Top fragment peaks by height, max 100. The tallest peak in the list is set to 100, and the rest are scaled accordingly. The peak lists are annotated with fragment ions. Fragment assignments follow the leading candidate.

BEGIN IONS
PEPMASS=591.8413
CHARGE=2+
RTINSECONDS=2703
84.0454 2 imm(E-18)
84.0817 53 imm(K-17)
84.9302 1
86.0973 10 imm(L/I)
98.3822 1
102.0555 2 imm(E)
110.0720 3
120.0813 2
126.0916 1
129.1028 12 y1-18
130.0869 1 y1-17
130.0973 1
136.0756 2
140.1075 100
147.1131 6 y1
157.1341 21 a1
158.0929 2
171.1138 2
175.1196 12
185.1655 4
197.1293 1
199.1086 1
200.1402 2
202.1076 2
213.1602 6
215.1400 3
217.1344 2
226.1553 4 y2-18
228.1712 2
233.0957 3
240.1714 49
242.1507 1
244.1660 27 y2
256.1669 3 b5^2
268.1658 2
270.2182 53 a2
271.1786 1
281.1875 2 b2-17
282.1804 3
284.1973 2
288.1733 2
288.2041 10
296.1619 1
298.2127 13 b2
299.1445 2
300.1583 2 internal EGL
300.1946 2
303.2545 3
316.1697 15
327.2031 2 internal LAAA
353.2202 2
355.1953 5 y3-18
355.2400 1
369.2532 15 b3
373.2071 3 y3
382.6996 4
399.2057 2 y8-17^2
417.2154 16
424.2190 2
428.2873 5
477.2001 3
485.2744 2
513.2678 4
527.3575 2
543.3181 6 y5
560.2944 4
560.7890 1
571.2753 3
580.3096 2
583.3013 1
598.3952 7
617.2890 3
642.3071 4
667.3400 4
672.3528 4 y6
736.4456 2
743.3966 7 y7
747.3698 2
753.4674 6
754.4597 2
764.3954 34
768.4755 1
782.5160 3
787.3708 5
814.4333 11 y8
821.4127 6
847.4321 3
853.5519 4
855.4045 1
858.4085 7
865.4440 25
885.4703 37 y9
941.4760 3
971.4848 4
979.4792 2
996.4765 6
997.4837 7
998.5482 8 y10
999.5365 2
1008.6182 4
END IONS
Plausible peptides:
- K[Propionyl]LAAAEGLEPK, highly likely, 90%
Mass error: +2.1 ppm; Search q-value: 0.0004; Order not shown by the fragments: G7-L8

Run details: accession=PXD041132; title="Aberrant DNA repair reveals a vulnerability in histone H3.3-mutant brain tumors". The sample is from Homo sapiens. Experimental condition: strain: U2OS; material: cells (histone gel bands from total extract). Peptides were generated by digestion with trypsin. Peptides were fragmented with HCD and the spectra were recorded on Q Exactive HF.